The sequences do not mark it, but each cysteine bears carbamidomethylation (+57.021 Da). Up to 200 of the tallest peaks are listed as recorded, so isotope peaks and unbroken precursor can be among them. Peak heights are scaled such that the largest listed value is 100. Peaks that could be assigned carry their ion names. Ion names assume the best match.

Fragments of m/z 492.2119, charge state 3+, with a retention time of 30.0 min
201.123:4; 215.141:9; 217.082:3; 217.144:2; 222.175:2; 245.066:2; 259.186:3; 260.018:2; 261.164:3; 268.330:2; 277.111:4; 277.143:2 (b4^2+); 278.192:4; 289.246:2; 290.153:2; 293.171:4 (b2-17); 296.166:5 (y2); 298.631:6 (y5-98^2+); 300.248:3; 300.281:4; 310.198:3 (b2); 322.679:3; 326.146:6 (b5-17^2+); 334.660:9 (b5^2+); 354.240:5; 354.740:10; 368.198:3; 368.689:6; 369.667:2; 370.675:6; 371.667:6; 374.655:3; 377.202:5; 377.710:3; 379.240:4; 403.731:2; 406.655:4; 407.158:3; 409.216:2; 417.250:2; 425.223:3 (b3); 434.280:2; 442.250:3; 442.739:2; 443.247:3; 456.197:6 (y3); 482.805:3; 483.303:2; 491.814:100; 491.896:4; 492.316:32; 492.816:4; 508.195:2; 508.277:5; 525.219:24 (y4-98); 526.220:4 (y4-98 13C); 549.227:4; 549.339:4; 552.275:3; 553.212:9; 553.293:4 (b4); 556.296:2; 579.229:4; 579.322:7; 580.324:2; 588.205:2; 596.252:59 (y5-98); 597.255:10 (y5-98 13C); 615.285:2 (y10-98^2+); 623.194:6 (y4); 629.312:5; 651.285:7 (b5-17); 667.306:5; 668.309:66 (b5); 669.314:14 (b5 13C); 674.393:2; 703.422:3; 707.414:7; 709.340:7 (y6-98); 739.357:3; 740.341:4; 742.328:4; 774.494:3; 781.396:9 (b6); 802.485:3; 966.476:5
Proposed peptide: FR(+6)DQDLAS(ph)CDR(+6)
Confidence: confident, 99%
Molecular formula: C43[13C]12H88N19O24PS | Monoisotopic mass: 1473.6111 Da | Precursor mass error: +1.9 ppm | Matched intensity: 41% | Protein's organism: Homo sapiens

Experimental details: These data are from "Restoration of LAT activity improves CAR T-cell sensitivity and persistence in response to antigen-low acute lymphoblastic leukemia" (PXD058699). The specimen is from Homo sapiens. Experimental condition: strain: Jurkat (CD22BBz CAR clone) co-incubated with NALM6; material: cells; time: 15 min co-incubation; extract: phosphopeptides (TiO2 and Fe-NTA enrichment); fraction: high pH fraction 5. Digestion enzyme: trypsin. Spectra from Q Exactive HF-X, fragmentation method HCD.